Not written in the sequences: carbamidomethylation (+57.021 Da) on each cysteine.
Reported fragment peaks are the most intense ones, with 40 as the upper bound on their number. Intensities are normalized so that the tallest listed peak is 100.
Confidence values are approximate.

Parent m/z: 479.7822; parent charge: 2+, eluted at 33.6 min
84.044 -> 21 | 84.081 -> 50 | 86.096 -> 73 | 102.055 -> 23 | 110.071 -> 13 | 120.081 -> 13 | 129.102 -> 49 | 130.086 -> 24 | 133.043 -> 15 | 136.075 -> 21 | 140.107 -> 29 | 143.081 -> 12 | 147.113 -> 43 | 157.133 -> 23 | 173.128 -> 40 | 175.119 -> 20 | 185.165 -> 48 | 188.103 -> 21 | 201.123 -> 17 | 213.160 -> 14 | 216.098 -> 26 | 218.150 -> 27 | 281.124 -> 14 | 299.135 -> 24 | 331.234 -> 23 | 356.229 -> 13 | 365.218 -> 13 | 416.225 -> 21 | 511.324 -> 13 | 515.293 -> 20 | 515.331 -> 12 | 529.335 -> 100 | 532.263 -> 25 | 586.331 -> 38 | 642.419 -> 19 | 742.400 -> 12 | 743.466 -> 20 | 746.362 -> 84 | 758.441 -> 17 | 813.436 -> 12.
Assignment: NTTIPTK[+56.0262]K (good)
Calculated monoisotopic mass: 957.5495 Da; Mass error: +0.4 ppm; Cleavages seen: 5 of 7; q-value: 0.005; Protein: Stress-70 protein, mitochondrial (HSPA9, P38646); Species: Homo sapiens
Peak assignments: y1 = 147.11, y2 = 331.23, y4 = 529.34, y5 = 642.42, y6 = 743.47, b2 = 216.10, y1-H2O = 129.10, y1-NH3 = 130.09, y4-H2O = 511.32, b3-H2O = 299.14, a2 = 188.10, imm(K-NH3) = 84.08, imm(L/I) = 86.10

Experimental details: Species listed for the study: Escherichia coli and Homo sapiens. Recorded for this sample: strain: A549; material: cells; treatment: no fixation; dose: 1 mM labeling reagent; time: 30 min labeling; medium: Ham's F-12K with 10% FBS. For digestion, trypsin was used. Acquisition: HCD on Orbitrap Eclipse.